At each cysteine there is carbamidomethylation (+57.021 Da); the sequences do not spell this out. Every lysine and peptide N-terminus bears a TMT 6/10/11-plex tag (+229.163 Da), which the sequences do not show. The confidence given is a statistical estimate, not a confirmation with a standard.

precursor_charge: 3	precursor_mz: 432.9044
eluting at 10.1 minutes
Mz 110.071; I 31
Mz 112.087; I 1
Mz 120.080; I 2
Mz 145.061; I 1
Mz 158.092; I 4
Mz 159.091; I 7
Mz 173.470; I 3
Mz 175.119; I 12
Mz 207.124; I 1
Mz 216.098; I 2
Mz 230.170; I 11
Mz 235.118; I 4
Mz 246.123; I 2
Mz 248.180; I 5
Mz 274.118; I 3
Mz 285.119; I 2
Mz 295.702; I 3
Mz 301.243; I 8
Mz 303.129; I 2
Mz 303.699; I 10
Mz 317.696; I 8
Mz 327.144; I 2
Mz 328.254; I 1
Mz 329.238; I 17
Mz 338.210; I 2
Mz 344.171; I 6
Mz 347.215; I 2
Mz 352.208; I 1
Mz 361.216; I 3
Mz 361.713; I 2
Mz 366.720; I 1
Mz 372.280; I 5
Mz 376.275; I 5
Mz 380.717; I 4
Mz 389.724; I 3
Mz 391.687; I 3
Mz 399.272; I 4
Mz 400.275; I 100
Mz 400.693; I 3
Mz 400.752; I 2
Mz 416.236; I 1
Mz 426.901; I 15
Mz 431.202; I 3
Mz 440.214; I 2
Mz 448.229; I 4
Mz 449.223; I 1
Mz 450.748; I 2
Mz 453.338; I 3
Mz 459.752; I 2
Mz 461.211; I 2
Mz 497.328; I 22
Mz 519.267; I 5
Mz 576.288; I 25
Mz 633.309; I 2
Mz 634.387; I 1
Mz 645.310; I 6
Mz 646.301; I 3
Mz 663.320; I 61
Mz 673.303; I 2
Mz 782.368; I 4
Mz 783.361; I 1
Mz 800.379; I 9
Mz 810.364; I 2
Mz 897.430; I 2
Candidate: VAPHSGASWR, probability 0.99
Monoisotopic mass: 1295.6938 Da | Matched intensity: 87% | Cleavages seen: 8 of 9 | Protein match: MICOS complex subunit MIC60 (CTHT_0073820, G0SHY5) | Protein positions: 186-195 | Species: Chaetomium thermophilum | Order not fixed by the main ion series: S8-W9
Peak assignments: 175.119 y1; 448.229 y3; 519.267 y4; 576.288 y5; 663.320 y6; 800.379 y7; 400.693 y7^2; 897.430 y8; 449.223 y8^2; 329.238 b1; 400.275 b2; 497.328 b3; 634.387 b4; 317.696 b4^2; 361.216 b5^2; 389.724 b6^2; 158.092 y1-NH3; 344.171 y2-NH3; 431.202 y3-NH3; 645.310 y6-H2O; 782.368 y7-H2O; 391.687 y7-H2O^2; 440.214 y8-H2O^2; 352.208 b5-H2O^2; 380.717 b6-H2O^2; 416.236 b7-H2O^2; 459.752 b8-H2O^2; 301.243 a1; 372.280 a2; 426.901 precursor-H2O^3; 145.061 int SG; 207.124 int PH-CO; 216.098 int SGA; 235.118 int PH; 246.123 int SW-CO; 274.118 int SW; 303.129 int SGAS; 110.071 imm(H); 112.087 imm(R-NH3); 159.091 imm(W); 230.170 intact tag

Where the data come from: Taxonomy: Thermochaetoides thermophila. Recorded for this sample: strain: CGMCC 3.17990; material: mycelium; medium: CCM medium; time: 3 days growth; temperature: 30, 50 and 55 °C mixed in one TMT set; fraction: 3. Proteolysis was carried out with trypsin. The fragmentation method was HCD, and the measurements were made on Q Exactive Plus.